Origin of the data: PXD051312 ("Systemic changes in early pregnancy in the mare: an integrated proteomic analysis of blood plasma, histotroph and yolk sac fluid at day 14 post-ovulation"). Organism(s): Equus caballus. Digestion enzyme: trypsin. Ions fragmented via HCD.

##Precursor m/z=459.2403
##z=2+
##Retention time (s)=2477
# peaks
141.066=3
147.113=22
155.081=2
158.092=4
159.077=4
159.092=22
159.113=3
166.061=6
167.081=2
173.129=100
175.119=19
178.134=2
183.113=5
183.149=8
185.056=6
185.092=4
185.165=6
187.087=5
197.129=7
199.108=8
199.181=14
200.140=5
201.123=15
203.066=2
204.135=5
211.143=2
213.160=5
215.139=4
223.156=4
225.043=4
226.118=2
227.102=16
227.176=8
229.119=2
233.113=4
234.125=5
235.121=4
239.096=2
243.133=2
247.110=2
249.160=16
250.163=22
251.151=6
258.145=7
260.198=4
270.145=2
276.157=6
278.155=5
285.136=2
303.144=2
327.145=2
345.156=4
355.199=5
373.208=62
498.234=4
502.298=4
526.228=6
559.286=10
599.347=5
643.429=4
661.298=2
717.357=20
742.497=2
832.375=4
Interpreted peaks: y1 +K 147.113; y2 +E 276.157; y3 +P 373.208; y4 +W 559.286; y6 +SA 717.357; b2 +SI 201.123; y2-H2O 258.145; y3-H2O 355.199; b2-H2O 183.113; b3-H2O 270.145; a2 173.129; internal SA-H2O 141.066; internal SA 159.077; internal PE-CO 199.108; internal PE 227.102; internal SAW-H2O 327.145; internal SAW 345.156; imm. W 159.092
Sequence: SISAWPEK
Probability correct: 98%
Calculated mass: 916.4654 Da; Precursor error: +0.7 ppm; Matched intensity: 57%; Observed mass: 916.466 Da; Peptide ends: one end was not made by the enzyme